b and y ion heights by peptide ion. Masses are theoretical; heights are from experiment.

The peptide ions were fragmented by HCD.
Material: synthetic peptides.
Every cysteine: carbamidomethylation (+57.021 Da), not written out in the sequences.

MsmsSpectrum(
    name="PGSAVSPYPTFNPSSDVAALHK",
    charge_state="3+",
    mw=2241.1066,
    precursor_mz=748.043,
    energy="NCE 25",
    mass=[147.1128,155.0815,242.1135,284.1717,313.1506,319.7029,377.2163,397.2558,412.2191,420.7323,468.2929,499.2511,512.7747,539.3300,638.3984,643.3304,742.3806,753.4254,759.3672,840.4574,856.4199,872.4387,927.4894,957.4677,1024.5422,1104.5360,1218.5790],
    abundance=[3,2,3,8,2,1,1,4,4,2,4,4,100,7,5,1,10,4,4,6,2,1,10,2,55,2,13],
    assignment=["y1","b2","b3","y2","b4","y6²⁺","y7²⁺","y3","b5","y8²⁺","y4","b6","y10²⁺","y5","y6","y12²⁺","y14²⁺","y7","b8","y8","b9","y16²⁺","y9","b10","y10","b11","b12"]
)

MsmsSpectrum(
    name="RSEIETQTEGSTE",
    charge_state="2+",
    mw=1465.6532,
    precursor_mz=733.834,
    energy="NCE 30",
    mass=[148.0604,249.1081,336.1401,358.6823,373.1830,393.1616,422.7116,473.2354,486.2671,522.2042,537.7567,566.2675,609.7835,615.3097,623.2519,716.3574,751.3104,844.4159,852.3582,945.4636,1074.5062,1131.5277,1218.5597,1319.6074],
    abundance=[30,100,8,3,13,9,3,21,27,9,5,12,3,56,14,36,3,72,3,43,79,60,57,5],
    assignment=["y1","y2","y3","b6²⁺","b3","y4","b7²⁺","b8²⁺","b4","y5","b9²⁺","b10²⁺","b11²⁺","b5","y6","b6","y7","b7","y8","b8","b9","b10","b11","b12"]
)

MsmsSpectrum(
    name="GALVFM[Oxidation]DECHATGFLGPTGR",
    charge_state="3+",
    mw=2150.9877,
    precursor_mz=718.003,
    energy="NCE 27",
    mass=[129.0659,175.1190,232.1404,242.1499,341.2183,430.2408,487.2623,557.2936,600.3464,635.3221,637.3090,701.8303,703.2974,747.4148,750.3491,759.3437,804.4363,832.8614,833.3736,905.4839,906.3956,955.9298,976.5211,1012.4719,1113.5800,1273.6106],
    abundance=[3,3,1,62,13,6,24,3,9,1,3,4,1,3,2,12,10,30,23,8,100,35,6,6,4,2],
    assignment=["b2","y1","y2","b3","b4","y4","y5","y11²⁺","y6","b6","y12²⁺","y13²⁺","b13²⁺","y7","b7","y14²⁺","y8","y15²⁺","b15²⁺","y9","y16²⁺","y17²⁺","y10","y18²⁺","y11","y12"]
)

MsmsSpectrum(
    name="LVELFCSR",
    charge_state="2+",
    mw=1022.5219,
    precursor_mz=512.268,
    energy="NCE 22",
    mass=[175.1190,213.1598,262.1510,285.1287,341.6707,342.2024,406.1920,422.1816,455.2864,455.7262,569.2501,602.3548,682.3341,762.3855,811.3767,849.4175,910.4451],
    abundance=[1,58,5,4,1,21,5,13,6,5,33,2,27,1,100,1,6],
    assignment=["y1","b2","y2","y4²⁺","y5²⁺","b3","y6²⁺","y3","b4","y7²⁺","y4","b5","y5","b6","y6","b7","y7"]
)

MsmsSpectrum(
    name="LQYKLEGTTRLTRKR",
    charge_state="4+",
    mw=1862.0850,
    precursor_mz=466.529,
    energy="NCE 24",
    mass=[175.1190,242.1499,363.5598,405.2133,406.5739,444.2686,465.8014,486.9669,541.3214,544.8360,563.6650,584.0076,665.8993,775.4349],
    abundance=[9,22,12,1,1,5,1,15,100,2,6,15,6,1],
    assignment=["y1","b2","y9³⁺","b3","y10³⁺","y11³⁺","y7²⁺","y12³⁺","y13³⁺","y9²⁺","b14³⁺","y14³⁺","y11²⁺","b6"]
)

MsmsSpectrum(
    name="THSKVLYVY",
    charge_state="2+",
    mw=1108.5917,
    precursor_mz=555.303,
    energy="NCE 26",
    mass=[182.0812,239.1139,277.1583,281.1496,326.1459,333.7003,392.7338,415.2320,444.2129,454.2408,464.7662,504.7793,553.3093,666.3933,784.4603,829.4567,871.4924,928.5251],
    abundance=[37,44,10,35,4,2,2,32,3,3,100,17,12,21,4,49,38,33],
    assignment=["y1","b2","b5²⁺","y2","b3","b6²⁺","y6²⁺","b7²⁺","y3","b4","b8²⁺","y8²⁺","b5","b6","y6","b7","y7","b8"]
)

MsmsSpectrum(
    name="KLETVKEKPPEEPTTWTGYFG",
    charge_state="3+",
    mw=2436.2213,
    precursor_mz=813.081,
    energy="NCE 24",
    mass=[223.1077,242.1863,371.2289,386.1711,443.1925,478.7924,544.2402,571.3450,640.3665,704.8878,803.9380,828.4825,854.4618,947.5015,956.5775,998.0253,1026.5360,1108.0677,1155.0704],
    abundance=[63,1,1,4,2,2,3,3,2,4,3,2,8,17,2,18,75,100,1],
    assignment=["y2","b2","b3","y3","y4","b8²⁺","y5","b5","b11²⁺","b12²⁺","b14²⁺","b7","b15²⁺","b16²⁺","b8","b17²⁺","b18²⁺","b19²⁺","y20²⁺"]
)

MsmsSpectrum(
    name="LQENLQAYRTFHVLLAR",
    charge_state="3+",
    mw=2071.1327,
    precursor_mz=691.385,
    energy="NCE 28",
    mass=[175.1190,242.1499,371.1925,472.3242,638.3697,673.8882,737.9175,797.4152,800.9152,851.4810,916.0023,980.0316],
    abundance=[19,24,7,6,6,12,26,5,8,25,100,20],
    assignment=["y1","b2","b3","y4","y10²⁺","y11²⁺","y12²⁺","b7","b13²⁺","y14²⁺","y15²⁺","y16²⁺"]
)

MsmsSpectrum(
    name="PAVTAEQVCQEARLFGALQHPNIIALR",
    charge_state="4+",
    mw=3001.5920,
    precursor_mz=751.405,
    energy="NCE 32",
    mass=[169.0972,175.1190,268.1656,359.2401,369.2133,398.7556,440.2504,467.2851,472.3242,569.2930,585.4083,640.3707,651.8857,683.0568,697.3515,699.4512,725.4199,736.4004,769.4232,796.5040,812.1094,855.1236,878.8026,912.4852,933.5629,943.5007,945.5080,969.1870,971.4962,1061.6215,1104.0969,1153.6311,1217.6604],
    abundance=[100,18,41,4,13,11,5,22,7,6,2,3,3,3,5,6,3,11,9,74,8,15,13,29,20,7,13,5,6,6,8,5,5],
    assignment=["b2","y1","b3","y3","b4","y7²⁺","b5","y8²⁺","y4","b6","y5","y17³⁺","y12²⁺","y18³⁺","b7","y6","y13²⁺","y19³⁺","y20³⁺","y7","y21³⁺","y22³⁺","y23³⁺","y24³⁺","y8","b26³⁺","y25³⁺","y26³⁺","b18²⁺","y9","y19²⁺","y20²⁺","y21²⁺"]
)